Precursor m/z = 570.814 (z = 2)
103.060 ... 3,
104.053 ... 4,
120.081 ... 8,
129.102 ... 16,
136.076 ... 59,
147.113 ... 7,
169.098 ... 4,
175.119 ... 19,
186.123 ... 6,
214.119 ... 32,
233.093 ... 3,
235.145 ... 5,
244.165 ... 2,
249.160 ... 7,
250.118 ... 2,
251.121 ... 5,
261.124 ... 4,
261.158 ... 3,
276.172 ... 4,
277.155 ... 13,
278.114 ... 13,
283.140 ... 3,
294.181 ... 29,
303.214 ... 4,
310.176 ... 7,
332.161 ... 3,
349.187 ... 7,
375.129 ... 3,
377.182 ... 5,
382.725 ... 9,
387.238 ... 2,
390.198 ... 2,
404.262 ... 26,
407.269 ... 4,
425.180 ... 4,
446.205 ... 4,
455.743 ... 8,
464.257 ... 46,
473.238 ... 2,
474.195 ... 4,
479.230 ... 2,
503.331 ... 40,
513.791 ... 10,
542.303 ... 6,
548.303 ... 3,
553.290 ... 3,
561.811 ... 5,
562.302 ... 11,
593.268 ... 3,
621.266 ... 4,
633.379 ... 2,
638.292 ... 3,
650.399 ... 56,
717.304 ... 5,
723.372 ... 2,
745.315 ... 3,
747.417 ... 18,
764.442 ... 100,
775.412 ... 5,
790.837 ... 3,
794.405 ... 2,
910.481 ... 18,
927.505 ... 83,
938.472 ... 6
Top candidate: GGVYNFVTKR (0.99)
Modifications: none | Molecular formula: C52H81N15O14 | Calculated mass: 1139.6087 Da | Matched intensity: 78% | Order not shown by the fragments: none
What each peak is: 120.081 -> immonium F | 136.076 -> immonium Y | 175.119 -> y1 | 186.123 -> a3 | 214.119 -> b3 | 250.118 -> int YN-CO | 278.114 -> int YN | 303.214 -> y2 | 349.187 -> a4 | 377.182 -> b4 | 382.725 -> y6++ | 387.238 -> y3-NH3 | 404.262 -> y3 | 425.180 -> int YNF | 455.743 -> y7-NH3++ | 464.257 -> y7++ | 474.195 -> b5-NH3 | 503.331 -> y4 | 513.791 -> y8++ | 542.303 -> y9++ | 561.811 -> parent-H2O++ | 562.302 -> parent-NH3++ | 621.266 -> b6-NH3 | 633.379 -> y5-NH3 | 638.292 -> b6 | 650.399 -> y5 | 747.417 -> y6-NH3 | 764.442 -> y6 | 910.481 -> y7-NH3 | 927.505 -> y7

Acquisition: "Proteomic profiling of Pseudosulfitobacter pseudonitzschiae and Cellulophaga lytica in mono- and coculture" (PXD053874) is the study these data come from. The study covers Cellulophaga lytica and Pseudosulfitobacter pseudonitzschiae. Conditions of this sample: material: cells from agar colonies; medium: RMAR agar (1.2% agar). Proteolysis was carried out with trypsin. These are HCD spectra acquired on Orbitrap Exploris 480.